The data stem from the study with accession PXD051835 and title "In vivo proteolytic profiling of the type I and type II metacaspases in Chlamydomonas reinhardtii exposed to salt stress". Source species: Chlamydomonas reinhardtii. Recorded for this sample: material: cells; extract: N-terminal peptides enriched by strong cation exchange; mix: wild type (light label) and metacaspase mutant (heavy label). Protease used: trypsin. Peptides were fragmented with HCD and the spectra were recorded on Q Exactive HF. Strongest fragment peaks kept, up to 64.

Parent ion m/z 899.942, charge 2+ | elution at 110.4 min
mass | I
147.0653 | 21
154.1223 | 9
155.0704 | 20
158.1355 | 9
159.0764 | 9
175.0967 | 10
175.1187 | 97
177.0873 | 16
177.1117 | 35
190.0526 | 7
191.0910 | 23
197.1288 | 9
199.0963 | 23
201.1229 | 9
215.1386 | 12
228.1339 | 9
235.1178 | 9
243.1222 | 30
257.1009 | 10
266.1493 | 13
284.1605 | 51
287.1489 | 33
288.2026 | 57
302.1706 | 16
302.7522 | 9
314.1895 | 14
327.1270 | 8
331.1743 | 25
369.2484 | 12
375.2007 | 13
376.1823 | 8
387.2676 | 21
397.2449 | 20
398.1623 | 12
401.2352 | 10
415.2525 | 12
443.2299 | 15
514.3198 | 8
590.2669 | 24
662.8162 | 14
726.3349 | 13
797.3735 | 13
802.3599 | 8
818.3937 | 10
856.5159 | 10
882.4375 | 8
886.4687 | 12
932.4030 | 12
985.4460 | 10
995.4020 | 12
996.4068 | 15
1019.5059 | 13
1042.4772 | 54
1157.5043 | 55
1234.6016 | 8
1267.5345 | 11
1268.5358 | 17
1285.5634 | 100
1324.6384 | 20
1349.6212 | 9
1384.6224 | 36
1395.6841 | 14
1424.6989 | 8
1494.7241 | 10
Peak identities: nothing assigned
Possible sequences: none found
Measured neutral mass: 1797.869 Da